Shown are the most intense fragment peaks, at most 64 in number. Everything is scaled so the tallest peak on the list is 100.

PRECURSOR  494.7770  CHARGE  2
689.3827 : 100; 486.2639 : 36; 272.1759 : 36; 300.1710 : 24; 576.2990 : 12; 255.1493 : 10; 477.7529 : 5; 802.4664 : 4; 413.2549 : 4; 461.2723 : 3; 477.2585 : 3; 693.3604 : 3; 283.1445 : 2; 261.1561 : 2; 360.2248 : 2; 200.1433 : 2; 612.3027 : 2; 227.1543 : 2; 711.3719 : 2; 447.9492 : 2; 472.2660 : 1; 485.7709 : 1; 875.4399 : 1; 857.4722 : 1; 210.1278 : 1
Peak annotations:
* 261.1561 = y2
* 272.1759 = a2
* 300.1710 = b2
* 360.2248 = y3
* 413.2549 = b3
* 461.2723 = y4
* 485.7709 = precursor-H2O++
* 486.2639 = precursor-NH3++
* 576.2990 = y5
* 689.3827 = y6
* 802.4664 = y7
Putative peptide: WIIDTVNK
Confidence in the match: almost certain
Modifications: none | Elemental formula: C46H73N11O13 | Calculated monoisotopic mass: 987.5389 Da | Precursor mass error: +0.5 ppm | Intensity explained: 86% | Bond coverage: 6 of 7 | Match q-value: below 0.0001

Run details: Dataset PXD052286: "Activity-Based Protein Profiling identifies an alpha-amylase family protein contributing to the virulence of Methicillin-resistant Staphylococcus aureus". Sample origin: Staphylococcus aureus. Sample details: strain: USA300 JE2; material: cells; medium: tryptic soy agar with 100 mM MgCl2; time: 24 h growth; extract: streptavidin enrichment of probe-labelled proteins. Protease used: trypsin. Run on LTQ Orbitrap, fragmented with CID.